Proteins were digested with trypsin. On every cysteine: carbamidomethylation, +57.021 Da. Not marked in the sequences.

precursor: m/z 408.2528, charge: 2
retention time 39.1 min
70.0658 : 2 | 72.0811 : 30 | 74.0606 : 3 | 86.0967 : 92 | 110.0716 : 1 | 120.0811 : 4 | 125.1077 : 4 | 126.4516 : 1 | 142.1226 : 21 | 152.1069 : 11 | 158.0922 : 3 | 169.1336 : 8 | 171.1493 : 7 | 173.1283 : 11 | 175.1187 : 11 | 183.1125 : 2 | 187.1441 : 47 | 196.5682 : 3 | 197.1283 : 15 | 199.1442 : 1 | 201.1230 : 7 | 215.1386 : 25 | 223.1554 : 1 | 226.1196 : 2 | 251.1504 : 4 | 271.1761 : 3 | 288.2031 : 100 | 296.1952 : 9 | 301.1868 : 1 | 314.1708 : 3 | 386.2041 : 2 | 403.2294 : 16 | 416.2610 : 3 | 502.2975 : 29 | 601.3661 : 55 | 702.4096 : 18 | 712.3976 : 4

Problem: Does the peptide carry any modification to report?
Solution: No, there is none to report.

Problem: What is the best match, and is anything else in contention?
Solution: LTVVDLR
Estimated confidence: 99%

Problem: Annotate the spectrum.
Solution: [(72.0811, "immonium V"), (74.0606, "immonium T"), (86.0967, "immonium L/I"), (158.0922, "y1-NH3"), (171.1493, "internal-VV-CO"), (173.1283, "internal-TV-CO"), (175.1187, "y1"), (183.1125, "internal-TV-H2O"), (187.1441, "a2"), (197.1283, "b2-H2O"), (199.1442, "internal-VV"), (201.1230, "internal-TV"), (215.1386, "b2"), (271.1761, "y2-NH3"), (288.2031, "y2"), (296.1952, "b3-H2O"), (301.1868, "y5 2+"), (314.1708, "internal-VVD"), (386.2041, "y3-NH3"), (403.2294, "y3"), (502.2975, "y4"), (601.3661, "y5"), (702.4096, "y6")]

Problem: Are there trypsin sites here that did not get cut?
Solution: There are none.